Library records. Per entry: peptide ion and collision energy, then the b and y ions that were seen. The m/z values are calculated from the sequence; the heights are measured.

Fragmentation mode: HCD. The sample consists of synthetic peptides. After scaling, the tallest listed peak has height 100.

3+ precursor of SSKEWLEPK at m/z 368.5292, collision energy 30
147.11	25	y1
175.07	4	b2
244.17	100	y2
303.17	2	b3
373.21	4	y3
432.21	7	b4
465.26	4	y7^2+
486.29	8	y4
508.77	4	y8^2+
618.29	6	b5
672.37	7	y5
801.41	11	y6

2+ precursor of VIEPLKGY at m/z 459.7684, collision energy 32
182.08	8	y1
213.16	72	b2
239.10	9	y2
289.17	14	y5^2+
342.20	5	b3
367.20	100	y3
480.28	16	y4
577.33	79	y5
706.38	23	y6
819.46	4	y7

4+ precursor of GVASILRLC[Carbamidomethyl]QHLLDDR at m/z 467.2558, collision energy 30
157.10	19	b2
175.12	12	y1
228.13	2	b3
290.15	36	y2
384.70	6	y6^2+
405.17	4	y3
480.26	3	y11^3+
517.95	7	y12^3+
518.26	26	y4
526.29	20	b14^3+
546.96	29	y13^3+
564.63	6	b15^3+
570.64	100	y14^3+
585.29	2	y9^2+
631.34	22	y5
663.34	3	y10^2+
719.88	12	y11^2+
768.40	12	y6
776.42	8	y12^2+
819.94	7	y13^2+

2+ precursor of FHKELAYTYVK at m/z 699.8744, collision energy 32
147.11	20	y1
246.18	15	y2
285.13	100	b2
409.24	10	y3
413.23	7	b3
445.23	2	b7^2+
495.76	3	b8^2+
510.29	11	y4
542.27	9	b4
557.81	6	y9^2+
577.29	2	b9^2+
626.34	26	y10^2+
655.36	5	b5
673.36	9	y5
726.39	6	b6
744.39	10	y6
857.48	12	y7
889.46	5	b7
986.52	28	y8
990.50	7	b8
1114.61	48	y9
1153.57	6	b9
1252.64	3	b10

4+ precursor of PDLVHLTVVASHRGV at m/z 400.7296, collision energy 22
118.09	2	y1
213.09	10	b2
234.64	15	y4^2+
278.15	18	y5^2+
281.65	52	b5^2+
313.67	15	y6^2+
326.17	9	b3
331.21	9	y3
338.19	17	b6^2+
346.87	18	y10^3+
363.21	22	y7^2+
388.72	17	b7^2+
392.56	17	y11^3+
412.74	20	y8^2+
425.24	13	b4
425.58	10	y12^3+
438.25	27	b8^2+
463.26	82	y9^2+
468.27	29	y4
487.79	16	b9^2+
494.94	4	b14^3+
501.62	100	y14^3+
519.81	46	y10^2+
523.31	6	b10^2+
555.30	39	y5
562.30	32	b5
588.34	16	y11^2+
626.34	37	y6
637.87	5	y12^2+
725.41	14	y7
776.43	2	b7
824.47	2	y8
875.50	4	b8
925.52	2	y9
974.57	2	b9

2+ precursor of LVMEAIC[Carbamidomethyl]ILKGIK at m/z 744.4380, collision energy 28
147.11	14	y1
213.16	43	b2
260.20	2	y2
317.22	17	y3
344.20	9	b3
445.31	10	y4
473.24	9	b4
508.32	6	y9^2+
544.28	14	b5
558.40	6	y5
572.84	10	y10^2+
614.84	4	b11^2+
638.36	100	y11^2+
657.36	9	b6
671.48	7	y6
687.90	21	y12^2+
817.39	5	b7
831.51	36	y7
930.48	5	b8
944.60	29	y8
1015.63	31	y9
1043.56	4	b9
1144.68	26	y10
1228.68	7	b11
1275.72	42	y11
1341.76	9	b12

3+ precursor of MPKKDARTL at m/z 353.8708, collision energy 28
352.21	3	y6^2+
389.25	2	y3
416.26	24	y7^2+
460.29	27	y4
464.78	100	y8^2+
575.31	20	y5
703.41	38	y6
831.50	8	y7

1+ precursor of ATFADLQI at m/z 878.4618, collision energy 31
260.16	60	y2
320.16	95	b3
373.24	35	y3
391.20	36	b4
506.22	100	b5
619.31	49	b6

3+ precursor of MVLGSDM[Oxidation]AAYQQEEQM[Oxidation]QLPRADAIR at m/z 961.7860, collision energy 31
175.12	40	y1
231.12	100	b2
344.20	10	b3
359.24	57	y3
399.73	10	y7^2+
401.22	7	b4
456.27	7	y8^2+
474.27	7	y4
657.85	12	y11^2+
722.37	17	y12^2+
786.89	14	y13^2+
798.46	10	y7
850.92	36	y14^2+
914.95	31	y15^2+
996.48	79	y16^2+
1032.00	67	y17^2+
1067.52	38	y18^2+
1141.04	10	y19^2+
1198.55	14	y20^2+
1242.07	14	y21^2+
1270.58	33	y22^2+
1327.12	19	y23^2+

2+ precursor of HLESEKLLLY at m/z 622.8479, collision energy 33
182.08	31	y1
251.15	100	b2
295.17	41	y2
362.68	7	b6^2+
380.19	16	b3
419.23	84	b7^2+
467.22	8	b4
475.77	84	b8^2+
532.31	29	b9^2+
596.27	41	b5
649.43	5	y5
724.36	57	b6
837.45	51	b7
865.50	4	y7
950.53	46	b8
994.55	19	y8
1063.61	5	b9
1107.63	5	y9

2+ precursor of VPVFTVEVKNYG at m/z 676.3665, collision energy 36
197.13	100	b2
239.10	11	y2
296.20	14	b3
353.15	5	y3
443.27	7	b4
481.24	28	y4
544.31	8	b5
557.32	1	b10^2+
580.31	12	y5
626.83	1	y11^2+
643.38	3	b6
709.35	7	y6
772.42	12	b7
808.42	5	y7
871.49	2	b8
909.47	5	y8
1056.54	7	y9
1155.60	2	y10